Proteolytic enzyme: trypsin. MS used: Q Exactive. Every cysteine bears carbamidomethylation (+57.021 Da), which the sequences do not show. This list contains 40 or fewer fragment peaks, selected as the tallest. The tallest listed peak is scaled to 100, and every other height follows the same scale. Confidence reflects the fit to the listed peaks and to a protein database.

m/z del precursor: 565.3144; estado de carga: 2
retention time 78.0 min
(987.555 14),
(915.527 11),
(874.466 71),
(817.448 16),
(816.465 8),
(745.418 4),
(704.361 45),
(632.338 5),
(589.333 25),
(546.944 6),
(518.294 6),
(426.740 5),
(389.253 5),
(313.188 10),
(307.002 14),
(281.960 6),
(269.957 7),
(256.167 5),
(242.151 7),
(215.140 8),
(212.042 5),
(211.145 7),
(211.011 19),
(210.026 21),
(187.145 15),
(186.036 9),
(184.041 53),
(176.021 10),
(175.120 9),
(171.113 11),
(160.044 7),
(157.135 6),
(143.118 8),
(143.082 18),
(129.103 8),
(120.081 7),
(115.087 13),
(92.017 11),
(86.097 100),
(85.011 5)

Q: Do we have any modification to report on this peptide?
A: No.

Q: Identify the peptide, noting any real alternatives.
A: AALGLDAETLR - 99%

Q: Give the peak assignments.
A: 86.10 imm. L/I, 115.09 a2, 143.08 b2, 143.12 int LG-CO, 171.11 int LG, 175.12 y1, 187.15 int TL-CO, 215.14 int TL, 242.15 int ALG, 256.17 b3, 313.19 b4, 389.25 y3, 518.29 y4, 589.33 y5, 704.36 y6, 817.45 y7, 874.47 y8, 987.56 y9

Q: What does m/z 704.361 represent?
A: m/z 704.361: y6, the last 6 residues (DAETLR), charge 1+.

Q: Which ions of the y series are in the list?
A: y1, y3, y4, y5, y6, y7, y8 and y9.